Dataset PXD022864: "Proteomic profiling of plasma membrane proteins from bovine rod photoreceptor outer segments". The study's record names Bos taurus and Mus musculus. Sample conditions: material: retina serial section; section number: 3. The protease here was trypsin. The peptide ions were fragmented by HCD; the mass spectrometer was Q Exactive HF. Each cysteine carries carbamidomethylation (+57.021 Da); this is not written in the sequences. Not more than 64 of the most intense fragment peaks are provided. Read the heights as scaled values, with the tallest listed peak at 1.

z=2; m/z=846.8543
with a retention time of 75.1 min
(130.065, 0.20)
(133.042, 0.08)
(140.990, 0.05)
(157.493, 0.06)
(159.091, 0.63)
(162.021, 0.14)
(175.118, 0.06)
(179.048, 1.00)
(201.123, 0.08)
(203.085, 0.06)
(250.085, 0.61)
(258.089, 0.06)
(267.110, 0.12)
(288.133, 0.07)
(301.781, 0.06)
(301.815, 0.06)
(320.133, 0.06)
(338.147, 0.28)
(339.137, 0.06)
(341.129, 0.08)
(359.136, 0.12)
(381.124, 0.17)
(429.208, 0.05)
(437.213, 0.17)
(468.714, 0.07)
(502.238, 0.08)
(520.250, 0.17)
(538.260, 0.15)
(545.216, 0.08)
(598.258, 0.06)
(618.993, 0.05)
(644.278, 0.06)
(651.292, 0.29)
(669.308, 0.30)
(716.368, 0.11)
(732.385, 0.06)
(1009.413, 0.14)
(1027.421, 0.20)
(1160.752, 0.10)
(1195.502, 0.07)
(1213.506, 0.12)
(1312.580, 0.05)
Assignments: 179.048 (y1 +C) | 250.085 (y2 +A) | 381.124 (y3 +M) | 267.110 (b2 +EH) | 338.147 (b3 +A) | 437.213 (b4 +V) | 538.260 (b5 +T) | 669.308 (b6 +M) | 1027.421 (b9 +PCT) | 1213.506 (b10 +W) | 1312.580 (b11 +V) | 320.133 (b3-H2O) | 520.250 (b5-H2O) | 651.292 (b6-H2O) | 1009.413 (b9-H2O) | 1195.502 (b10-H2O) | 598.258 (b10-H2O^2+) | 201.123 (internal VT) | 203.085 (internal MA) | 258.089 (internal PC) | 288.133 (internal TW) | 341.129 (internal PCT-H2O) | 359.136 (internal PCT) | 545.216 (internal PCTW) | 133.042 (C(cam) immonium) | 159.091 (W immonium)
Likeliest peptide: EHAVTMPCTWVMAC
Estimated confidence: 0.99
Next best: none in contention
Molecular formula: C71H109N19O21S4 | Cleavages seen: 10 of 13 | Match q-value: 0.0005 | Observed mass: 1691.694 Da